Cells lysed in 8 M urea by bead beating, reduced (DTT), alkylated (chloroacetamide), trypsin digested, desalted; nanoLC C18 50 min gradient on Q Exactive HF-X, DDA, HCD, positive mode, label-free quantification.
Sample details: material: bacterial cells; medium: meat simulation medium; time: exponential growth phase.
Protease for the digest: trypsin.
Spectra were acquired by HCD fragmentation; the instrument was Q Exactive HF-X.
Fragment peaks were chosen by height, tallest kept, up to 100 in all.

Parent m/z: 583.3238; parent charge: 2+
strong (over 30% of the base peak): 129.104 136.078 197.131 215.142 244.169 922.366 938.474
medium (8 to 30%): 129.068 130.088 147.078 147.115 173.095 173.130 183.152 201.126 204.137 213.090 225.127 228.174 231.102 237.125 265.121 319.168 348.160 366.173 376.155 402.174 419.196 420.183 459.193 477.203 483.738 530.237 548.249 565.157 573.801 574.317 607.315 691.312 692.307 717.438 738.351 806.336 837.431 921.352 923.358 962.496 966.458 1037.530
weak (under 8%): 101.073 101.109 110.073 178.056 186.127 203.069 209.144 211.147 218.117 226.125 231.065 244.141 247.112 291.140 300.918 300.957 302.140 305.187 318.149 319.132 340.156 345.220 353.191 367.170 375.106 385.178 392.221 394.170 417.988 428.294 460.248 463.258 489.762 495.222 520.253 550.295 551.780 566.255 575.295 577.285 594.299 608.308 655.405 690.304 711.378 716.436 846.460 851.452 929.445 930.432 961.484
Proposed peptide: KVTVMGSASTGK
Probability: 99%
Mods: none; Error: +13.5 ppm; Matched intensity: 30%; Backbone bonds with an ion: 11 of 11; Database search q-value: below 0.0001; Order taken from the database: none
Ions assigned:
147.115	y1
204.137	y2
305.187	y3
392.221	y4
463.258	y5
550.295	y6
607.315	y7
738.351	y8
837.431	y9
938.474	y10
1037.530	y11
228.174	b2
428.294	b4
962.496	b10
129.104	y1-H2O
130.088	y1-NH3
186.127	y2-H2O
211.147	b2-NH3
101.109	a1
574.317	parent-H2O²⁺